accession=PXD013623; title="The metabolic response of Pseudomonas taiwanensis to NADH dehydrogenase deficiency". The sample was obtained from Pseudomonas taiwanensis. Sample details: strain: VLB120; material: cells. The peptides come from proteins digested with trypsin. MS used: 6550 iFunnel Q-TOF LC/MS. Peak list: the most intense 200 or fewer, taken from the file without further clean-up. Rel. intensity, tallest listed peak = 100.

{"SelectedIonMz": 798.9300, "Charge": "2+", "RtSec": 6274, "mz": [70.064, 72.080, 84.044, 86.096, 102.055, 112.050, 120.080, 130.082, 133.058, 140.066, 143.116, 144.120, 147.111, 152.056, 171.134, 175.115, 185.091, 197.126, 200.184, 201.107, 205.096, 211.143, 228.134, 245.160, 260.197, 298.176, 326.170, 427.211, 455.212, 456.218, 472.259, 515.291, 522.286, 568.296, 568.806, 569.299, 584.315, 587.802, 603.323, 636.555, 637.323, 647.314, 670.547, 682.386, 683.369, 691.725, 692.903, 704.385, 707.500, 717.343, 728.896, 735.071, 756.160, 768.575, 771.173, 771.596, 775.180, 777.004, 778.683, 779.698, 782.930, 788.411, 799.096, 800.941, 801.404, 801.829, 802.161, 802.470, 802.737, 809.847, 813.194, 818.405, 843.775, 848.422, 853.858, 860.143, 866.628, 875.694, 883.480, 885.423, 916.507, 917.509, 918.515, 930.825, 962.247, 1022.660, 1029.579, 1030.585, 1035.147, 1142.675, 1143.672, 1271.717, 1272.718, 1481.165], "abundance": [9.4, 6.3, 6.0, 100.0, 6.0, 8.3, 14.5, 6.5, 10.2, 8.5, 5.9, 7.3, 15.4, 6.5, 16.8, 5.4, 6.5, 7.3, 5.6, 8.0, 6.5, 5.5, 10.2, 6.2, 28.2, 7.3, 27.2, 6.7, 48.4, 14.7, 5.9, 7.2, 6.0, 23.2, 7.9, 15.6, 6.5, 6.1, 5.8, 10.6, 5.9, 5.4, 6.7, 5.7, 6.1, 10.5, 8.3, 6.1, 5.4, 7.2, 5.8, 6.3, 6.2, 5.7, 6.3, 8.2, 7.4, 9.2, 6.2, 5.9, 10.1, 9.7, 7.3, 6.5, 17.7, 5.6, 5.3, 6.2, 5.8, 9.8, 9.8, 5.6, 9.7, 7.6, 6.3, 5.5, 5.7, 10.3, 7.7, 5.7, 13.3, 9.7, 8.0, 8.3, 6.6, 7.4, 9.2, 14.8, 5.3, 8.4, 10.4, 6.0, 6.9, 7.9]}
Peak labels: 86.096 Imm-L/I | 455.212 b4 | 260.197 y2 | 326.170 b3 | 568.296 b5 | 569.299 b5 M+1 | 147.111 y1 | 456.218 b4 M+1 | 916.507 y8 | 1143.672 y10 M+1 | 917.509 y8 M+1 | 70.064 Imm-P | 1029.579 y9 | 1142.675 y10 | 692.903 y12++ | 918.515 y8 M+2 | 298.176 a3 | 515.291 y9++ | 1272.718 y11 M+1 | 185.091 a2 | 72.080 Imm-V | 102.055 Imm-E | 1271.717 y11 | 84.044 Imm-E-H2O
Plausible peptides:
1. DPIELLDEIEAVLK, very high
Chemical formula: C72H121N15O25
Mass error: -12.7 ppm
Bonds covered: 7 of 13
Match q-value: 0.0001
Taxon: Pseudomonas taiwanensis
Residues whose order the peaks leave open: D1-P2, D7-V12